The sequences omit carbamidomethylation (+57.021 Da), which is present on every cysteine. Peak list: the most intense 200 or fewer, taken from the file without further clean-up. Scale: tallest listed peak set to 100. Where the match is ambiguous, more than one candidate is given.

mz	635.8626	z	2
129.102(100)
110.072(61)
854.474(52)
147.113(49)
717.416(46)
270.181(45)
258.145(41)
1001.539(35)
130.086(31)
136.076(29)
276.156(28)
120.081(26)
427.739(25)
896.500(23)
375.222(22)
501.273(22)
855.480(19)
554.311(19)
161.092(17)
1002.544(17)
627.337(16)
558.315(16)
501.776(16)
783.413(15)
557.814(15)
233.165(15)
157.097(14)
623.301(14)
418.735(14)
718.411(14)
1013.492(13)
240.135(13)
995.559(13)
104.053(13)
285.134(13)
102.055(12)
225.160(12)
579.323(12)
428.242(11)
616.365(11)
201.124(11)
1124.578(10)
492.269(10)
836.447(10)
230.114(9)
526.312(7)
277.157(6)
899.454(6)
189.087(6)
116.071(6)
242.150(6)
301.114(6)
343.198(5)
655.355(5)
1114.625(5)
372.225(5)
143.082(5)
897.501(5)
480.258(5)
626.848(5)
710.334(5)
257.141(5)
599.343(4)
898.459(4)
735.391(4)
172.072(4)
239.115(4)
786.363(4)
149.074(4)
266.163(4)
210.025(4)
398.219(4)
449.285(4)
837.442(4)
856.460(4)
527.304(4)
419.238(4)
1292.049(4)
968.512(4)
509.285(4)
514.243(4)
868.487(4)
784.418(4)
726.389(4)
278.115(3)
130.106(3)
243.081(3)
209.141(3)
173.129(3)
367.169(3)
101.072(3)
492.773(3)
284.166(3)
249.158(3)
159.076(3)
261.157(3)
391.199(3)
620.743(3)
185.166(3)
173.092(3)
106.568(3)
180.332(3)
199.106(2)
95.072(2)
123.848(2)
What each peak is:
147.11: y1+ +K
276.16: y2+ +E
375.22: y3+ +V
616.37: y5+ +QI
717.42: y6+ +T
854.47: y7+ +H
427.74: y7++
1001.54: y8+ +F
501.27: y8++
1114.63: y9+ +I
557.81: y9++
157.10: b2+ +GV
270.18: b3+ +I
554.31: b5+ +FH
655.36: b6+ +T
783.41: b7+ +Q
896.50: b8+ +I
995.56: b9+ +V
130.09: y1-NH3+
258.15: y2-H2O+
599.34: y5-NH3+
418.74: y7-H2O++
492.27: y8-H2O++
129.10: a2+
526.31: a5+
626.85: precursor-H2O++
230.11: internal TQ
239.12: internal HT
242.15: internal QI
257.14: internal FH-CO
285.13: internal FH
343.20: internal TQI
367.17: internal HTQ
398.22: internal IFH
480.26: internal HTQI
514.24: internal FHTQ
101.07: immonium Q
102.06: immonium E
110.07: immonium H
120.08: immonium F
130.11: a2+ isotope
277.16: y2+ isotope
419.24: y7-H2O++ isotope
428.24: y7++ isotope
492.77: y8-H2O++ isotope
501.78: y8++ isotope
558.32: y9++ isotope
784.42: b7+ isotope
855.48: y7+ isotope
897.50: b8+ isotope
1002.54: y8+ isotope
Top hit: GVIFHTQIVEK
Reliability: high
Precursor error: +2.0 ppm | Intensity explained: 72% | Bonds covered: 9 of 10 | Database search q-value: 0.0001 | Protein's organism: Helicobacter pylori | Observed mass: 1269.711 Da | Residues whose order the peaks leave open: G1-V2

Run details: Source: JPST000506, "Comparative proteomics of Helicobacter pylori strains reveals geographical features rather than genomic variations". Conditions of this sample: organism: Helicobacter pylori. For digestion, trypsin was used.